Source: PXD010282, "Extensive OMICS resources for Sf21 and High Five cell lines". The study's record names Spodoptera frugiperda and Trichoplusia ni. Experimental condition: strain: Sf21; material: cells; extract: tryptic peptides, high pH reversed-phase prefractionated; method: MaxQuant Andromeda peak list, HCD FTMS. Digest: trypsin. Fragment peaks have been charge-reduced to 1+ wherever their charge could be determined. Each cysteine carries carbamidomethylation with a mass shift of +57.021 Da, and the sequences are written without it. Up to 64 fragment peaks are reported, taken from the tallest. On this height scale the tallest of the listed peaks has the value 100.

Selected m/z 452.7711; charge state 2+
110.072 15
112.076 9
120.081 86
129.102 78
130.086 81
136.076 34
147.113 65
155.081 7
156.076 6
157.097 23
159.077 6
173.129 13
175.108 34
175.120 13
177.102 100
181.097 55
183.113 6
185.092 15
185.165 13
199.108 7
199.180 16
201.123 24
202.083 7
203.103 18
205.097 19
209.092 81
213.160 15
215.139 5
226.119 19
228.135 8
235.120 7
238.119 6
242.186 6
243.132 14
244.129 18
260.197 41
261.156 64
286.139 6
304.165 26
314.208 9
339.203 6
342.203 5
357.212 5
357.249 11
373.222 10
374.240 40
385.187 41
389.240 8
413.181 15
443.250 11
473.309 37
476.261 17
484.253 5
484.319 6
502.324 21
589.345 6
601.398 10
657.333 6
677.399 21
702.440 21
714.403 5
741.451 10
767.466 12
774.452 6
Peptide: TTTVLELK (confidence 0.99)
Modified residues: none
Matched intensity: 30%
Observed mass: 903.528 Da
Stretches of unproven order: none
Identified fragments:
* 129.10 = y1-H2O+
* 130.09 = y1-NH3+
* 147.11 = y1+
* 175.11 = a2+
* 185.09 = b2-H2O+
* 203.10 = b2+
* 242.19 = y2-H2O+
* 260.20 = y2+
* 286.14 = b3-H2O+
* 314.21 = TVL internal
* 342.20 = VLE internal
* 389.24 = y3+
* 443.25 = TVLE internal
* 502.32 = y4+
* 601.40 = y5+
* 702.44 = y6+